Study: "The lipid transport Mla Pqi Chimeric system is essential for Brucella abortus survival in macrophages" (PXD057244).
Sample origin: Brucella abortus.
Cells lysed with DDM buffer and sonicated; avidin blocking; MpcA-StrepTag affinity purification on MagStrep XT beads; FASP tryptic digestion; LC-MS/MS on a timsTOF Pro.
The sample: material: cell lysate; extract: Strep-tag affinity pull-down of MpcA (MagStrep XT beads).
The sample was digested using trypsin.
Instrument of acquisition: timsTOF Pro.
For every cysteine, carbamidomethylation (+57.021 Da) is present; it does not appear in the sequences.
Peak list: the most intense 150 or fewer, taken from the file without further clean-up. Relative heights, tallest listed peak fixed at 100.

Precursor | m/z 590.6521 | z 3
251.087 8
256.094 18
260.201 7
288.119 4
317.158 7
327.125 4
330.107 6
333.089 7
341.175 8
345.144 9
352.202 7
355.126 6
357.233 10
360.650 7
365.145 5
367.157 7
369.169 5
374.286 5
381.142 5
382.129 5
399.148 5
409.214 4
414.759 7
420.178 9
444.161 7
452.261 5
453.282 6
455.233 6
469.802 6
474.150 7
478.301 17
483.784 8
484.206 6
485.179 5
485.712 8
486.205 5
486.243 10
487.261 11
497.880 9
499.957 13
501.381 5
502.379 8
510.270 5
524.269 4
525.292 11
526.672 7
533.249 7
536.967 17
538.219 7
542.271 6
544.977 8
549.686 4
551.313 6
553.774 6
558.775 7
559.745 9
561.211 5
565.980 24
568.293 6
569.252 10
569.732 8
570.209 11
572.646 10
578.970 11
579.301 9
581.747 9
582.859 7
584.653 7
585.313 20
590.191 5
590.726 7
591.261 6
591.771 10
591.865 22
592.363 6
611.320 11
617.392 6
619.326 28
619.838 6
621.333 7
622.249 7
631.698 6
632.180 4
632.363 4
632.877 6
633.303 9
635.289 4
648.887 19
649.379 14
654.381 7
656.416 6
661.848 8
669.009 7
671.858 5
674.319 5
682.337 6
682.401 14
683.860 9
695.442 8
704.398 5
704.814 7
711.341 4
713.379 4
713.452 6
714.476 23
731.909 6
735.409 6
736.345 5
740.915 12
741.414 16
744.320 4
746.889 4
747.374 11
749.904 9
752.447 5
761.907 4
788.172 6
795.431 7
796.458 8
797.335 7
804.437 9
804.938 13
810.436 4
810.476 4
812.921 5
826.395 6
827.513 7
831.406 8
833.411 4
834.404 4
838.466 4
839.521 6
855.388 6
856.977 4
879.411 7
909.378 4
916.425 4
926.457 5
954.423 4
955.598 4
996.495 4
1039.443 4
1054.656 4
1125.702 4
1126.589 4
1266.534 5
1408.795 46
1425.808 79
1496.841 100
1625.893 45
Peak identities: 260.201 is y2, 501.381 is y4, 713.452 is y6, 357.233 is y6^2, 827.513 is y7, 955.598 is y8, 478.301 is y8^2, 1054.656 is y9, 1125.702 is y10, 648.887 is y12^2, 1425.808 is y13, 1496.841 is y14, 1625.893 is y15, 856.977 is y16^2, 345.144 is b4, 635.289 is b13^2, 695.442 is y6-H2O, 810.476 is y7-NH3, 582.859 is y11-H2O^2, 1408.795 is y13-NH3, 704.398 is y13-H2O^2, 804.437 is y15-H2O^2, 804.938 is y15-NH3^2, 256.094 is b3-H2O, 327.125 is b4-H2O, 570.209 is b6-H2O, 797.335 is b9-H2O, 569.252 is b12-NH3^2, 746.889 is b15-H2O^2, 747.374 is b15-NH3^2, 584.653 is p-H2O^3, 288.119 is int SEA
Possible sequences:
  GSEAENGAVKNPDKIIK 99%
Mods: none; Elemental formula: C75H128N22O27; Theoretical neutral mass: 1768.9319 Da; Mass error: +1.4 ppm; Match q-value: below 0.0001; Protein match: Probable peptidyl-prolyl cis-trans isomerase (ppi, Q57D43); Residues: 172-188; Taxon: Brucella abortus; Order not shown by the fragments: N6-G7, P12-D13, K14-I15, I16-K17